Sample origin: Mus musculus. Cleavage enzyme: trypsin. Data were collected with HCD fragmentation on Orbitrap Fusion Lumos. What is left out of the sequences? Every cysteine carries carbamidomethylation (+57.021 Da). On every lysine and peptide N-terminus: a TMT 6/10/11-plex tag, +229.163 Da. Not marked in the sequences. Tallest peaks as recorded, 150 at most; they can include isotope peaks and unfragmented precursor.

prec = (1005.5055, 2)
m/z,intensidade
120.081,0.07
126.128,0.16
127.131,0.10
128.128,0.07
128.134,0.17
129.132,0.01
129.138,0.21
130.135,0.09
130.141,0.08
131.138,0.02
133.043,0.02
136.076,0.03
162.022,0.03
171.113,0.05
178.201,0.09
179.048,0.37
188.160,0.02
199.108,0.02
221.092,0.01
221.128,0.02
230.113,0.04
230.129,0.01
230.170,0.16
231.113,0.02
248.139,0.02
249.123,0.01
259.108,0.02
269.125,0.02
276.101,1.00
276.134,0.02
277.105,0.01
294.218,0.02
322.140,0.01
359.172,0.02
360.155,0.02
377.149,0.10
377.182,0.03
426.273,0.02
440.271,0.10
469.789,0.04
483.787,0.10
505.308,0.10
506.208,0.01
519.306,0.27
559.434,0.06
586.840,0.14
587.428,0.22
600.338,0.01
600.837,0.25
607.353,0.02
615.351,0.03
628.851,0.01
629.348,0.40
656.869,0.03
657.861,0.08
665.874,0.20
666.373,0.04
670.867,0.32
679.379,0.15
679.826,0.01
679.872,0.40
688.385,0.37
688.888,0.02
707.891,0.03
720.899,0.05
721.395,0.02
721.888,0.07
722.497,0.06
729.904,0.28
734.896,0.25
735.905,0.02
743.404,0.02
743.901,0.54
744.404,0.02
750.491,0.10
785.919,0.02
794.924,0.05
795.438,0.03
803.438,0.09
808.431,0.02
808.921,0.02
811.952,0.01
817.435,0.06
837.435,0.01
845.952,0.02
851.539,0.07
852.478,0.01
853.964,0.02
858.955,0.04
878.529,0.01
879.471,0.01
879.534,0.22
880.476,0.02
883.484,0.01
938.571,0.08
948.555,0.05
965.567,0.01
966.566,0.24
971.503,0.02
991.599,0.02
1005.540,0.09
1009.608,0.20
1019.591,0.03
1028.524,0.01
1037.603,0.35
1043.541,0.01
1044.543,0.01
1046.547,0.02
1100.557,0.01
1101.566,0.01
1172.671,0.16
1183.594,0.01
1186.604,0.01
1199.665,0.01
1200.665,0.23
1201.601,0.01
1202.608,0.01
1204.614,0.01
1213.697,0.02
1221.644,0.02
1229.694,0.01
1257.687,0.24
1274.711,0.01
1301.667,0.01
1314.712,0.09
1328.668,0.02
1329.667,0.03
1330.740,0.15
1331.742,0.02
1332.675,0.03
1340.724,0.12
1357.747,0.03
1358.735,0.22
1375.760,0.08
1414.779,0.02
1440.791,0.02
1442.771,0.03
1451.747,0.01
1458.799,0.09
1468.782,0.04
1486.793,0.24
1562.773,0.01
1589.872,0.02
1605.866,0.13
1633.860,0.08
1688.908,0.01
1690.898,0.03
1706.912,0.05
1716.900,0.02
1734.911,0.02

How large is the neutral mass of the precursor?
2008.996 Da, which is the difference m/z − 1.00728 multiplied by 2.

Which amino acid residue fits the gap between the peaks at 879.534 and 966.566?
The residue mass of serine (S) is 87.032, which matches the gap of 87.032.

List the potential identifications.
#1 KYESAYGTQFTPC (prob. 99%)

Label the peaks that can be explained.
Imm-F (120.081), tag reporter (126.128), tag reporter (127.131), tag reporter (128.128), tag reporter (128.134), tag reporter (129.132), tag reporter (129.138), tag reporter (130.135), tag reporter (130.141), tag reporter (131.138), Imm-C(cam) (133.043), Imm-Y (136.076), internal-TP-CO (171.113), y(1) (179.048), internal-TP (199.108), internal-YG (221.092), internal-FT-CO (221.128), internal-TQ (230.113), whole tag (230.170), internal-FT-H2O (231.113), internal-QF-CO (248.139), internal-FT (249.123), y(2) (276.101), internal-QF (276.134), y(2) 13C (277.105), internal-SAY (322.140), internal-TQF-H2O (359.172), y(3) (377.149), internal-TQF (377.182), y(4)-H2O (506.208), a(1) (559.434), b(1) (587.428), b(6)(2+) (600.837), b(7)(2+) (629.348), b(8)-H2O(2+) (670.867), b(8)(2+) (679.872), a(2) (722.497), b(9)-H2O(2+) (734.896), b(9)(2+) (743.901), b(9)(2+) 13C (744.404), b(2) (750.491), b(10)-H2O(2+) (808.431), b(10)-NH3(2+) (808.921), b(10)(2+) (817.435), a(3) (851.539), b(11)-H2O(2+) (858.955), b(3) (879.534), a(4) (938.571), b(4)-H2O (948.555), b(4) (966.566), a(5) (1009.608), b(5)-H2O (1019.591), b(5) (1037.603), a(6) (1172.671), b(6) (1200.665), a(7) (1229.694), b(7) (1257.687), a(8) (1330.740), a(8) 13C (1331.742), b(8)-H2O (1340.724), b(8) (1358.735), a(9) (1458.799), b(9)-H2O (1468.782), b(9) (1486.793), a(10) (1605.866), b(10) (1633.860), a(11) (1706.912), b(11)-H2O (1716.900), b(11) (1734.911)

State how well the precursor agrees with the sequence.
Calculated m/z: 1005.5058; error: -0.3 ppm.

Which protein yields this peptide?
Trifunctional enzyme subunit alpha, mitochondrial (Hadha, Q8BMS1), residues 735 to 747.